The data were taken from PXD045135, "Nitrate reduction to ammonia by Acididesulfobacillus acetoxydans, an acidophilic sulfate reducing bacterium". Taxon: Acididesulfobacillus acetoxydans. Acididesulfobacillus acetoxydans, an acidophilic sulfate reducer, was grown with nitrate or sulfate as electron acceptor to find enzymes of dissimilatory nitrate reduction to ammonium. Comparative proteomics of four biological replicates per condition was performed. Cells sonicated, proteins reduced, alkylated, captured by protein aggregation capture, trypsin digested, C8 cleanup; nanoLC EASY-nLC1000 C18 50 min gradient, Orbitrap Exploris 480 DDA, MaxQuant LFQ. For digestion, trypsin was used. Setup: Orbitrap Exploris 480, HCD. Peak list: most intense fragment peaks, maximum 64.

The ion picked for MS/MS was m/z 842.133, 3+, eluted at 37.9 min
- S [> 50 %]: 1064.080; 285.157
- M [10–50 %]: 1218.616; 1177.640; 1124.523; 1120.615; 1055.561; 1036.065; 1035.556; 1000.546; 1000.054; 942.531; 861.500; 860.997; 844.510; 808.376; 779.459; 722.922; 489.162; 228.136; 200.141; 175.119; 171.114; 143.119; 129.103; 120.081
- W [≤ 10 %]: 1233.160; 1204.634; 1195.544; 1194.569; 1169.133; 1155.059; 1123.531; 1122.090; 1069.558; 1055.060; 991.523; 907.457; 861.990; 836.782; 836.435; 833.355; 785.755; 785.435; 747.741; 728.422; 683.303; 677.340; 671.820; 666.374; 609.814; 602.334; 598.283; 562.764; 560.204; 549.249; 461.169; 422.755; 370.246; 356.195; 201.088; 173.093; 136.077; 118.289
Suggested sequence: AVNLGADYYILKPFDLETLGRR - 0.99
PTMs: none
Chemical formula: C116H182N30O33
Cleavages seen: 13 of 21
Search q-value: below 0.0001
Protein's organism: Acididesulfobacillus acetoxydans
Neutral mass: 2523.377 Da
Order taken from the database: A1-V2, P13-D15, L16-R21
Assigned peaks: 120.081 imm. F | 136.077 imm. Y | 143.119 a2 | 171.114 b2 | 175.119 y1 | 200.141 internal-NL-CO | 228.136 internal-NL | 285.157 b3 | 356.195 internal-NLGA | 422.755 y7(2+) | 602.334 y10(2+) | 666.374 y11(2+) | 722.922 y12(2+) | 779.459 y13(2+) | 844.510 y7 | 860.997 y14(2+) | 861.500 y14(2+) M+1 | 942.531 y15(2+) | 991.523 y16-NH3(2+) | 1000.054 y16(2+) | 1035.556 y17(2+) | 1036.065 y17(2+) M+1 | 1055.060 y18-H2O(2+) | 1055.561 y18-NH3(2+) | 1064.080 y18(2+) | 1120.615 y19(2+) | 1169.133 y20-NH3(2+) | 1177.640 y20(2+)